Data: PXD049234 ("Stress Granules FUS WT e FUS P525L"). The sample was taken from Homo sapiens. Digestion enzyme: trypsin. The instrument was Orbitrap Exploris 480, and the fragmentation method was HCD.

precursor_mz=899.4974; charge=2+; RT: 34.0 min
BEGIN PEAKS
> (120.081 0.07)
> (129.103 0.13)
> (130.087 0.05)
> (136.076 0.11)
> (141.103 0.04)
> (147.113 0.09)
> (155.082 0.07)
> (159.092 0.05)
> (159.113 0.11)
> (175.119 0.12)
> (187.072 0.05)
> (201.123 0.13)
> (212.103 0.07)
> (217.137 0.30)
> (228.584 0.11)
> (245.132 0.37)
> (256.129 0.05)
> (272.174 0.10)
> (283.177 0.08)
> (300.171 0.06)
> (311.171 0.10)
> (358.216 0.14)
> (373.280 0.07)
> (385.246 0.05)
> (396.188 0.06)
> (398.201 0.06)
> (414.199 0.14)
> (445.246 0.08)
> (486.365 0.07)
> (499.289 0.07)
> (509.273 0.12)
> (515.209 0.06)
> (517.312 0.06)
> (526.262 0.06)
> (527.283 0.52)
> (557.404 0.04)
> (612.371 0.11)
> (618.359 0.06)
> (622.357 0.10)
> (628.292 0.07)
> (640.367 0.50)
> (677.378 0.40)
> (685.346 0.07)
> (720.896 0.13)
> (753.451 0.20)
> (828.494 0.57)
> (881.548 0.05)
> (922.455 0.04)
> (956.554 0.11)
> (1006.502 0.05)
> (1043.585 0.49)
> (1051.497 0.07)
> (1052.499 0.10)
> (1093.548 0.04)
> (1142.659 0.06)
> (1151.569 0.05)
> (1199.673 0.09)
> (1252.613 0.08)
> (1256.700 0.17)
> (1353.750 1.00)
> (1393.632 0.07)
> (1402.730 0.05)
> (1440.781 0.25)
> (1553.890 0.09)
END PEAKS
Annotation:
1353.750: y14
828.494: y8
1043.585: y10
677.378: y14++
245.132: b2
217.137: a2
1440.781: y15
1256.700: y13
358.216: b3
720.896: y15++
201.123: internal LS
175.119: y1
956.554: y9
311.171: internal PGGV
1199.673: y12
445.246: b4
212.103: internal PGG
155.082: internal PG
398.201: internal PGGVS
618.359: y6
1142.659: y11
526.262: internal PGGVSQ
517.312: y5
Top candidate: MLLSPGGVSQPLTASLAR 0.99
Theoretical neutral mass: 1796.9819 Da; Precursor error: -0.9 ppm; Taxon: Homo sapiens; Residues whose order the peaks leave open: M1-L2, P11-L12, A14-A17